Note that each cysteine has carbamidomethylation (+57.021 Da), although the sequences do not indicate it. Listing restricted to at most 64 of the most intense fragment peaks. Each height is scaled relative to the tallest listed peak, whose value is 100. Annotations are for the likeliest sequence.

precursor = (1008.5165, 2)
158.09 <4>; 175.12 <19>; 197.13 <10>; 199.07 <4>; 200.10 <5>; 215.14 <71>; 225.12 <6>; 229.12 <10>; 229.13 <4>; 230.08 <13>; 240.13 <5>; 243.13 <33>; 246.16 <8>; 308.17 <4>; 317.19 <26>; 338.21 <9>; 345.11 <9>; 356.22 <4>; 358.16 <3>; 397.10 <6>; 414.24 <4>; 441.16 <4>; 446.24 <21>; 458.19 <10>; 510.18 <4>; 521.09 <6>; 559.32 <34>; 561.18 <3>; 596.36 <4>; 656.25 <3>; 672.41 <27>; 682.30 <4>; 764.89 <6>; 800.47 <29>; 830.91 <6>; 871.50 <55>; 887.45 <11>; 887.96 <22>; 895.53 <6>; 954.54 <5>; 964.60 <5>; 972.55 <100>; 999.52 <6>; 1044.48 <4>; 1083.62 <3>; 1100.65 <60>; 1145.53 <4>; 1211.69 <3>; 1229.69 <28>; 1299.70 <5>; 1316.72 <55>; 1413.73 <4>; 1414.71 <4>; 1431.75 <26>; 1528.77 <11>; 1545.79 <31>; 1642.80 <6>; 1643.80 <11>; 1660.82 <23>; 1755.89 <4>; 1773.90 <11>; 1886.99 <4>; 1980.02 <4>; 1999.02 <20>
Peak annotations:
158.09 → y(1)-NH3
175.12 → y(1)
200.10 → int AQ
215.14 → a(2)
225.12 → b(2)-H2O
229.12 → int LD
229.13 → y(2)-NH3
230.08 → int DN
243.13 → b(2)
246.16 → y(2)
317.19 → y(3)
338.21 → b(3)-H2O
345.11 → int DND
356.22 → b(3)
414.24 → int TAQI
446.24 → y(4)
458.19 → int LDND
559.32 → y(5)
672.41 → y(6)
682.30 → b(6)-H2O
764.89 → y(14)-NH3^2
800.47 → y(7)
830.91 → y(15)^2
871.50 → y(8)
887.45 → y(16)^2
887.96 → y(16)^2+i
954.54 → y(9)-H2O
972.55 → y(9)
999.52 → p-H2O^2
1044.48 → b(9)
1083.62 → y(10)-NH3
1100.65 → y(10)
1145.53 → b(10)
1229.69 → y(11)
1299.70 → y(12)-NH3
1316.72 → y(12)
1413.73 → y(13)-H2O
1431.75 → y(13)
1528.77 → y(14)-NH3
1545.79 → y(14)
1642.80 → y(15)-H2O
1643.80 → y(15)-NH3
1660.82 → y(15)
1755.89 → y(16)-H2O
1773.90 → y(16)
1886.99 → y(17)
Match: EILDNDSEKTAQIIEAAR
Est. probability: 99%
Molecular formula: C84H142N24O33
Monoisotopic mass: 2015.0171 Da
Precursor error: +0.7 ppm
Bond coverage: 17 of 17
Measured neutral mass: 2015.018 Da
Order not fixed by the main ion series: none

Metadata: The sample under study is from Caenorhabditis elegans. The sample: strain: syp-4::ha(ie29); gfp::cosa-1(meIs8); genotype: HA-tagged SYP-4, GFP-tagged COSA-1; material: meiotic nuclei from germline; time: young adult (48 hours after L1); medium: peptone-enriched nematode growth medium with E. coli OP50; treatment: bait: anti-HA antibody (SYP-4::HA); extract: anti-HA immunoprecipitation, in-gel digestion. The protease used was chymotrypsin.